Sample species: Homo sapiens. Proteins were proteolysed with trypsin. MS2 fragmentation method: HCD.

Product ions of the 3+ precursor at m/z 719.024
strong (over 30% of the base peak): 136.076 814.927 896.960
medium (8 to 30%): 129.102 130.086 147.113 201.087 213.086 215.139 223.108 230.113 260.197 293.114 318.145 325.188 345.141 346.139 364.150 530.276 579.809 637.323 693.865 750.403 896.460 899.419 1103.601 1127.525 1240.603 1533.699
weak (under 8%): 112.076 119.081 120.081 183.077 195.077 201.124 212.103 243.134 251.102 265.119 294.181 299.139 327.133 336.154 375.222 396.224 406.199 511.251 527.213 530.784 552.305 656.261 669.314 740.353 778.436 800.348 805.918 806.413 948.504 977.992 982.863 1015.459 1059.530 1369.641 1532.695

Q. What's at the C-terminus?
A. Lysine, K.

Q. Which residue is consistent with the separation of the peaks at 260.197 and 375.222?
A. Delta = 115.025; match: aspartate (D) (residue mass 115.027).

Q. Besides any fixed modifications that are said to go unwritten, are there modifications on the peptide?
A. Yes, specifically acetylation on the N-terminus.

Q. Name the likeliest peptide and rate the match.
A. [Acetyl]-ASYYEILDVPRSASADDIK (confidence 0.99)

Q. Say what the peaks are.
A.
  129.102 y1-18
  130.086 y1-17
  136.076 imm. Y
  147.113 y1
  183.077 b2-18
  201.087 b2
  212.103 int(ASA-18)
  215.139 int(EI-28)
  223.108 int(SY-28)
  230.113 int(ASA)
  243.134 int(EI)
  251.102 int(SY)
  260.197 y2
  265.119 int(YE-28)
  293.114 int(YE)
  299.139 int(YY-28)
  327.133 int(YY)
  336.154 a3
  345.141 int(ASAD)
  346.139 b3-18
  364.150 b3
  375.222 y3
  406.199 int(YEI)
  527.213 b4
  530.276 y10^2+
  579.809 y11^2+
  637.323 y12^2+
  656.261 b5
  693.865 y13^2+
  750.403 y14^2+
  805.918 y15-18^2+
  806.413 y15-17^2+
  814.927 y15^2+
  896.460 y16^2+
  896.960 y16^2+ isotope
  977.992 y17^2+

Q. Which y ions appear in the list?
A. y1, y2, y3, y10, y11, y12, y13, y14, y15, y16 and y17.

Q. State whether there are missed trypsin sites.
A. Count: 1. Location: after R11.

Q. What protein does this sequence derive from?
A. DnaJ homolog subfamily B member 2 (DNAJB2, P25686), residues 2 to 20.